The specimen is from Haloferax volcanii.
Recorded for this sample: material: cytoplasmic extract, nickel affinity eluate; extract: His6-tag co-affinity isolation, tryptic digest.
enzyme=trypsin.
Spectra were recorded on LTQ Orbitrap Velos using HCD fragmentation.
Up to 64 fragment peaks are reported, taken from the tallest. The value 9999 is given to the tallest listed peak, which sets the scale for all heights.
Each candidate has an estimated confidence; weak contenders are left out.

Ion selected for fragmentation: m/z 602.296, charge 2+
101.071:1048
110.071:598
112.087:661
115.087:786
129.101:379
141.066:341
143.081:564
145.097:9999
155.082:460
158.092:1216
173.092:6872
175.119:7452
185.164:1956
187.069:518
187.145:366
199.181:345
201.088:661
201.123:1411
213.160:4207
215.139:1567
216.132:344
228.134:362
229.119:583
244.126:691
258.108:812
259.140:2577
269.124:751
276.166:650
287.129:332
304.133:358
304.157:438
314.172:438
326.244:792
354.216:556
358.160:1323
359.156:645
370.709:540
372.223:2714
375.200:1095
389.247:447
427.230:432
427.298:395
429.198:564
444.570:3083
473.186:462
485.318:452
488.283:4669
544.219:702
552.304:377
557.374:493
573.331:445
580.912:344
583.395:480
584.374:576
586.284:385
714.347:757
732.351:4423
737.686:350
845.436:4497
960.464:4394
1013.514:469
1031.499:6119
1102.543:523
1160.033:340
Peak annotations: 112.09 imm. R-NH3; 115.09 int AA-CO; 143.08 int AA; 145.10 a2; 155.08 b2-H2O; 158.09 y1-NH3; 173.09 b2; 175.12 y1; 187.07 int AD; 201.09 int AE; 201.12 int DL-CO; 216.13 a3; 229.12 int DL; 244.13 b3; 258.11 int AAD; 314.17 int IAE; 358.16 int DLE; 359.16 b4; 375.20 y3; 429.20 int ADLE; 473.19 int DLED; 488.28 y4; 586.28 y5-NH3; 714.35 y6-H2O; 732.35 y6; 845.44 y7; 960.46 y8; 1031.50 y9; 1102.54 y10
Proposed sequence: TAADLEDIAER (confidence 99%)
Chemical formula: C49H82N14O21 | Protein match: Gfo/Idh/MocA family oxidoreductase (JK351_02440, A0A8T5BXU4) | Protein positions: 118-128 | Protein's organism: Haloferax volcanii | Measured neutral mass: 1202.577 Da | Order taken from the database: E6-D7, A9-E10